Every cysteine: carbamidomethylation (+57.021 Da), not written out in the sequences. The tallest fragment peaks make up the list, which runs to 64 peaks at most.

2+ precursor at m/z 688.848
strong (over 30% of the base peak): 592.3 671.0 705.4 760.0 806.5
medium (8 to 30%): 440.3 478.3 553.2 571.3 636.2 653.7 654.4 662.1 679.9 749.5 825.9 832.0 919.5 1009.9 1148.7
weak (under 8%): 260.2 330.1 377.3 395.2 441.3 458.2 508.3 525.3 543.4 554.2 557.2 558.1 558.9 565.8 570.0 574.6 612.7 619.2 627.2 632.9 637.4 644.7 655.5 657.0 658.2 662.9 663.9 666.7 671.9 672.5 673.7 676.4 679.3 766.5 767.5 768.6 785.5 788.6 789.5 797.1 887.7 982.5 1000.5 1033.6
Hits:
1. EVDNLTLNTTEK - high
Molecular formula: C57H97N15O24
Calculated monoisotopic mass: 1375.6831 Da
Bonds covered: 8 of 11
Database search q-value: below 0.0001
Source protein: Uncharacterized protein (NWMN_1220, A0A0H3K8C6)
Precursor neutral mass: 1375.681 Da
Residues the ladder does not order: E1-V2, T10-K12
Ions assigned:
377.3,y3
440.3,b4-H2O
458.2,b4
478.3,y4
543.4,a5
553.2,b5-H2O
571.3,b5
592.3,y5
654.4,b6-H2O
655.5,b6-H2O M+1
679.9,p-H2O^2
705.4,y6
785.5,b7
806.5,y7
919.5,y8
982.5,b9-H2O
1000.5,b9
1033.6,y9
1148.7,y10

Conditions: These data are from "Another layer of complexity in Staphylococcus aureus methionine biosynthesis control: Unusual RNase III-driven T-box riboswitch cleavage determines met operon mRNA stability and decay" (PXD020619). Derived from Staphylococcus aureus subsp. aureus str. Newman. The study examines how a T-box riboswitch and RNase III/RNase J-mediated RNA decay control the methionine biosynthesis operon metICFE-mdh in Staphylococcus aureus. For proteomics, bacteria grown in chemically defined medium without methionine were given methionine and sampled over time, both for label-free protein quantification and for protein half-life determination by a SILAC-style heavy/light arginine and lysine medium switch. Proteolytic enzyme: trypsin. Fragmentation mode: CID. Low-resolution MS/MS; allow 0.5 m/z on fragment masses.